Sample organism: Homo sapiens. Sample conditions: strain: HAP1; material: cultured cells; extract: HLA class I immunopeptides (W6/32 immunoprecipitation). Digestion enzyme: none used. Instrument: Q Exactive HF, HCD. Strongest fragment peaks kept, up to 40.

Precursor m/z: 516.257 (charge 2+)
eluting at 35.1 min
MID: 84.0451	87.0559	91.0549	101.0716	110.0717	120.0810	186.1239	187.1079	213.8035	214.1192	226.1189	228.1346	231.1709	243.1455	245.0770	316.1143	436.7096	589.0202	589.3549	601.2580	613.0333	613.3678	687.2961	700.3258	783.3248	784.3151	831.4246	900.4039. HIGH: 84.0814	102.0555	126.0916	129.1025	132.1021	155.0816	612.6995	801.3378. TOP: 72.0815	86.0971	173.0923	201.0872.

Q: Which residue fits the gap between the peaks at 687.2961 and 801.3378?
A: The residue matching the gap of 114.0417 is asparagine (N), residue mass 114.0429.

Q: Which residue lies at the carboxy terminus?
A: Leucine or isoleucine [L/I].

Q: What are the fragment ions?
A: 132.1021 -> y1 +L, 231.1709 -> y2 +V, 831.4246 -> y7, 201.0872 -> b2 +AE, 316.1143 -> b3 +D, 687.2961 -> b6 +ENK, 801.3378 -> b7 +N, 900.4039 -> b8 +V, 783.3248 -> b7-H2O, 784.3151 -> b7-NH3, 173.0923 -> a2, 186.1239 -> int NV-CO, 214.1192 -> int NV, 243.1455 -> int NK, 245.0770 -> int ED, 72.0815 -> imm. V, 84.0451 -> imm. E-H2O, 84.0814 -> imm. K-NH3, 86.0971 -> imm. L/I, 87.0559 -> imm. N, 102.0555 -> imm. E

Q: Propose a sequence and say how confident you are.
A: AEDENKNVL
Certainty: 99%
Lower-ranked matches: -

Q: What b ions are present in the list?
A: b2, b3, b6, b7 and b8.

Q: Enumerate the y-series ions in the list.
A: y1, y2 and y7.